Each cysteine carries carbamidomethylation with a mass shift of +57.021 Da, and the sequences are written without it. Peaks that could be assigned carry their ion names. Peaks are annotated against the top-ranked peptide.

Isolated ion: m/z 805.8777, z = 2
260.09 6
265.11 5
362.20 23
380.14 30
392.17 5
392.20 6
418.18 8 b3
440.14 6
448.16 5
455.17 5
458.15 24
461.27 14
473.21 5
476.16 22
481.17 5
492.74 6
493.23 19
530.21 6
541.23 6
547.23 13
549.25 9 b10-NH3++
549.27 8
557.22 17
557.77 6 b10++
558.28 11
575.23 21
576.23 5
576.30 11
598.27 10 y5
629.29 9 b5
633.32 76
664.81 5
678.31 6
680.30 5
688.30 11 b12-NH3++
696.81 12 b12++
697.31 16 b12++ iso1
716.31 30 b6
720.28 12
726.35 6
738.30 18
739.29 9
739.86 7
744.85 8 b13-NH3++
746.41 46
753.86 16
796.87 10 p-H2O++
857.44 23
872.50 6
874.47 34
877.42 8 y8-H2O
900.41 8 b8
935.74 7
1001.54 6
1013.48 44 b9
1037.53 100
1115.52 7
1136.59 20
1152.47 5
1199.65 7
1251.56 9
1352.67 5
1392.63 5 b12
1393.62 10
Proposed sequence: RM[Oxidation]NPNSPSITYDIS, very strong, 99%
Calculated monoisotopic mass: 1609.7406 Da
Share of listed intensity explained: 21%
From protein: Enhancer of rudimentary homolog (ERH, P84090)
Species: Homo sapiens
Stretches of unproven order: R1-N3, P4-N5, P7-S8, Y11-D12, I13-S14

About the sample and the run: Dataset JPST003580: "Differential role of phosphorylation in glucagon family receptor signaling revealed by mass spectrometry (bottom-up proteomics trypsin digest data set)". Species sampled: Homo sapiens. Conditions of this sample: strain: FreeStyle 293-F; material: cells; treatment: glucagon (1-29); dose: 1 µM; time: 10 min. The proteins had been digested by trypsin.